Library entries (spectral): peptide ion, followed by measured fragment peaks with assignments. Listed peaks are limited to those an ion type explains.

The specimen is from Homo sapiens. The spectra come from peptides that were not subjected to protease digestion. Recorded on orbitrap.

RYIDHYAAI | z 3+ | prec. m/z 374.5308
86.10	0.52 [L/I immonium];
110.07	0.27 [H immonium];
132.10	0.15 [y(1)];
136.08	0.74 [Y immonium];
207.11	0.15 [int. YA-CO];
235.11	0.03 [int. YA];
303.15	0.04 [b(2)-NH3];
320.17	0.02 [b(2)];
548.28	0.24 [b(4)];
657.35	0.14 [a(5)];
667.33	0.03 [b(5)-H2O];
685.34	1.00 [b(5)];
820.41	0.16 [a(6)];
848.41	0.23 [b(6)];
919.44	0.16 [b(7)]
Conf.: confident

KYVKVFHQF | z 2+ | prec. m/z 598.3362
84.04	0.06 [Q-NH3 immonium];
84.08	1.00 [K-NH3 immonium];
101.07	0.08 [Q immonium];
101.11	0.08 [a(1)];
110.07	0.14 [H immonium];
120.08	0.08 [F immonium];
136.08	0.15 [Y immonium];
166.09	0.06 [y(1)];
228.17	0.05 [int. VK];
247.14	0.16 [int. VF];
266.12	0.09 [int. HQ];
274.15	0.07 [b(2)-H2O];
275.14	0.11 [b(2)-NH3];
277.12	0.27 [y(2)-NH3];
285.14	0.17 [int. FH];
292.17	0.11 [b(2)];
294.15	0.11 [y(2)];
373.22	0.13 [b(3)-H2O];
384.20	0.12 [int. VFH];
391.23	0.13 [b(3)];
413.19	0.09 [y(3)-H2O];
431.21	0.26 [y(3)];
451.77	0.14 [b(7) 2+];
507.28	0.06 [b(8)-NH3 2+];
512.30	0.10 [int. KVFH];
515.80	0.14 [b(8) 2+];
519.33	0.06 [b(4)];
534.28	0.07 [y(8) 2+];
578.27	0.15 [y(4)];
589.82	0.11 [precursor-NH3 2+];
600.39	0.08 [b(5)-H2O];
660.31	0.06 [y(5)-NH3];
677.35	0.13 [y(5)];
788.41	0.07 [y(6)-NH3];
805.44	0.27 [y(6)];
874.53	0.08 [a(7)];
884.51	0.11 [b(7)-H2O];
887.48	0.07 [y(7)-NH3];
902.52	0.32 [b(7)];
904.51	0.30 [y(7)];
1067.57	0.17 [y(8)]
Conf.: confident

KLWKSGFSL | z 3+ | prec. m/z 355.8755
84.08	0.65 [K-NH3 immonium];
86.10	1.00 [L/I immonium];
101.11	0.04 [a(1)];
120.08	0.53 [F immonium];
132.10	0.28 [y(1)];
159.09	0.08 [W immonium];
201.12	0.02 [y(2)-H2O];
219.14	0.06 [y(2)];
224.18	0.04 [b(2)-H2O];
225.16	0.02 [b(2)-NH3];
242.19	0.05 [b(2)];
255.15	0.04 [int. KSG-H2O];
273.16	0.02 [int. KSG];
400.27	0.02 [a(3)];
402.22	0.02 [int. WKS];
420.23	0.04 [int. KSGF];
428.27	0.09 [b(3)];
556.36	0.02 [b(4)];
643.40	0.02 [b(5)];
916.51	0.07 [b(8)-H2O]
Conf.: confident

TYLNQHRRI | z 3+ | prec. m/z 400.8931
84.04	0.05 [Q-NH3 immonium];
86.10	0.06 [L/I immonium];
101.07	0.06 [Q immonium];
110.07	0.01 [H immonium];
136.08	0.17 [Y immonium];
228.14	0.01 [int. LN];
237.12	0.45 [a(2)];
265.12	0.03 [b(2)];
288.20	0.01 [y(2)];
355.22	0.02 [y(5) 2+];
403.72	0.10 [y(6)-NH3 2+];
427.28	0.02 [y(3)-NH3];
541.80	0.04 [y(8)-NH3 2+];
564.34	0.03 [y(4)-NH3];
692.40	0.02 [y(5)-NH3];
806.44	0.04 [y(6)-NH3];
823.47	0.78 [y(6)];
919.52	0.16 [y(7)-NH3];
936.55	1.00 [y(7)];
1099.62	0.38 [y(8)]
Conf.: confident